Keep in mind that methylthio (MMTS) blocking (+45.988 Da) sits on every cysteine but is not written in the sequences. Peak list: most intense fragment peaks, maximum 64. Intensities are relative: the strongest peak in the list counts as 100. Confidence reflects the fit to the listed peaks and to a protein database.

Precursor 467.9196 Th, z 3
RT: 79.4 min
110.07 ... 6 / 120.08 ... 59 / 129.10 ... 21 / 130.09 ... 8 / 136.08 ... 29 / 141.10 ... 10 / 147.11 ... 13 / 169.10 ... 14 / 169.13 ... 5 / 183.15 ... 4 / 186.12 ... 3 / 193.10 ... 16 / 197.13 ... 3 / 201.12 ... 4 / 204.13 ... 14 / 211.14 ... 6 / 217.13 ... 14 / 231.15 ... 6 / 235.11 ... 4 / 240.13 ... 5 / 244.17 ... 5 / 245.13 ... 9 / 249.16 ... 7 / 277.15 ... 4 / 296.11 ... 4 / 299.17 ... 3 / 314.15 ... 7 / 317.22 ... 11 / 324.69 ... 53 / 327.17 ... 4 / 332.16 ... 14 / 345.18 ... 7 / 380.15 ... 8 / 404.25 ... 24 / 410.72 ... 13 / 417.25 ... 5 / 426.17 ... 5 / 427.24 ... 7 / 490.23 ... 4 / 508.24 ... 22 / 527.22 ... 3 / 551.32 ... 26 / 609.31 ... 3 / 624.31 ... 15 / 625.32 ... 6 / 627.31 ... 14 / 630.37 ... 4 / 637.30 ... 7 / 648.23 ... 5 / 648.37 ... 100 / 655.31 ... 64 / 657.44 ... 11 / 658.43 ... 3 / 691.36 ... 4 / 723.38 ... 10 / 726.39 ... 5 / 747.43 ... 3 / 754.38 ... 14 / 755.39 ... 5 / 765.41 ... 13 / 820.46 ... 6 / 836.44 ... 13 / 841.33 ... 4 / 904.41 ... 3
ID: KTDYFVPFSLGK, probability 99%
Calculated mass: 1400.7340 Da; Cleavages seen: 9 of 11; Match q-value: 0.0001
Identified fragments: {"120.08": "imm F", "129.10": "y1-18", "130.09": "y1-17", "136.08": "imm Y", "147.11": "y1", "169.13": "internal-VP-28", "186.12": "y2-18", "197.13": "internal-VP", "201.12": "internal-SL", "204.13": "y2", "217.13": "internal-PF-28", "235.11": "internal-FS", "245.13": "internal-PF", "314.15": "internal-PFS-18", "317.22": "y3", "324.69": "y6^2+", "327.17": "b3-18", "332.16": "internal-PFS", "345.18": "b3", "380.15": "internal-TDY", "404.25": "y4", "426.17": "internal-DYF", "490.23": "b4-18", "508.24": "b4", "527.22": "internal-TDYF", "551.32": "y5", "627.31": "a5", "637.30": "b5-18", "648.37": "y6", "655.31": "b5", "754.38": "b6"}

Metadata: Biological source: Rattus norvegicus. Sample details: strain: BXH6 recombinant inbred; material: liver; genotype: Tuft1 nonsense mutant. Proteolysis was carried out with trypsin. Spectra were recorded on Orbitrap Exploris 480 using HCD fragmentation.